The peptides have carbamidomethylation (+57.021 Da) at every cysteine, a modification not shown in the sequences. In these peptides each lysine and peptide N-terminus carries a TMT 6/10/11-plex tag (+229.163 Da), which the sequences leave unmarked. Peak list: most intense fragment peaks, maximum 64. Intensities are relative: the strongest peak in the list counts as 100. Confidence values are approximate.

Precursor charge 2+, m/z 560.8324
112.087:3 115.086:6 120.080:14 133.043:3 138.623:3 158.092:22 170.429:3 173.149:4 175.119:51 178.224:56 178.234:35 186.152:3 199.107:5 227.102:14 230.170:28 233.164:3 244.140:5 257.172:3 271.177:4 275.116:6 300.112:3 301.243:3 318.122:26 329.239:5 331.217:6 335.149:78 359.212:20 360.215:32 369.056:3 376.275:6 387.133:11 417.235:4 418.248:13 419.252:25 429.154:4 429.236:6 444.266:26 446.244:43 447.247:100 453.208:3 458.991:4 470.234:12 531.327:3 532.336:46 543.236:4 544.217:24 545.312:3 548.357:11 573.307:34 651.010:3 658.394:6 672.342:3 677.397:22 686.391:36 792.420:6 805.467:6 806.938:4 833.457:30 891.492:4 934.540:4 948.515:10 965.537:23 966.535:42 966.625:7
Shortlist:
1) VDELFLR	99%
PTMs: only the fixed ones; Calculated monoisotopic mass: 1119.6491 Da; Precursor mass error: +1.0 ppm; Share of listed intensity explained: 32%; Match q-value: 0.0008; Neutral mass: 1119.650 Da; Order not shown by the fragments: none
Marked peaks: 112.087 -> imm. R-NH3 | 120.080 -> imm. F | 158.092 -> y1-NH3 | 175.119 -> y1 | 230.170 -> cleaved tag | 271.177 -> y2-NH3 | 301.243 -> a1 | 329.239 -> b1 | 418.248 -> y3-NH3 | 444.266 -> b2 | 531.327 -> y4-NH3 | 545.312 -> a3 | 548.357 -> y4 | 573.307 -> b3 | 658.394 -> a4 | 677.397 -> y5 | 686.391 -> b4 | 792.420 -> y6 | 805.467 -> a5 | 833.457 -> b5

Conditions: The sample was taken from Rattus norvegicus. The peptides come from proteins digested with trypsin. Fragmentation was carried out by HCD, with Q Exactive as the instrument.